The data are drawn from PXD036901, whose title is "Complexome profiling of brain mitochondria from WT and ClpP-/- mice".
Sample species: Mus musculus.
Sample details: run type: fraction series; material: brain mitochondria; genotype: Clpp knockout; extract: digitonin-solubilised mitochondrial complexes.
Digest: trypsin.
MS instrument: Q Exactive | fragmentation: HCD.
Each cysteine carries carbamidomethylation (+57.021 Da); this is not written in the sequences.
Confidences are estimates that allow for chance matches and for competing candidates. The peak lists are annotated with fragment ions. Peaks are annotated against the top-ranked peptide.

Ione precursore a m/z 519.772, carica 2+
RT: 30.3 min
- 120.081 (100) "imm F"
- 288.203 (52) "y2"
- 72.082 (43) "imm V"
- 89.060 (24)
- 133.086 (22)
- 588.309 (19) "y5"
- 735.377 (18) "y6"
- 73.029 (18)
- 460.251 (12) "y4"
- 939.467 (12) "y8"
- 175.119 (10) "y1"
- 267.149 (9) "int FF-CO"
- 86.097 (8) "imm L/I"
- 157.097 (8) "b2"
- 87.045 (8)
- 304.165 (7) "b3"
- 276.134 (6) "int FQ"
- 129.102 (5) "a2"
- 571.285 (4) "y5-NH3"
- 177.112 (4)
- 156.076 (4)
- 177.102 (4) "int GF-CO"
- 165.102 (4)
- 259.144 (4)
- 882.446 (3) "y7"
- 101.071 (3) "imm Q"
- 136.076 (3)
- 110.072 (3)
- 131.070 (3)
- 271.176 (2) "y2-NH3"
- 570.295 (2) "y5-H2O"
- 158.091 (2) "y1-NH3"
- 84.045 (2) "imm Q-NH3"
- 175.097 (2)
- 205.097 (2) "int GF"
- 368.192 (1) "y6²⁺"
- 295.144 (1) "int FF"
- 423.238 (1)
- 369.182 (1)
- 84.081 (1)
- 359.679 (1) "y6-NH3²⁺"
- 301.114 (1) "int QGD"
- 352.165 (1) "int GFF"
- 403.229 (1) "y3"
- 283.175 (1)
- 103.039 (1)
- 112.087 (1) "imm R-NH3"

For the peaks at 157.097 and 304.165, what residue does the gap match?
It works out to 147.068, which fits phenylalanine (F) (residue mass 147.068).

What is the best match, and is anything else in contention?
VGFFQGDIR (confidence 99%)

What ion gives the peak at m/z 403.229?
m/z: 403.229 | Ion: y3 | Description: the last 3 residues (DIR), charge 1+

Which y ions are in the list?
y1, y2, y3, y4, y5, y6, y7 and y8.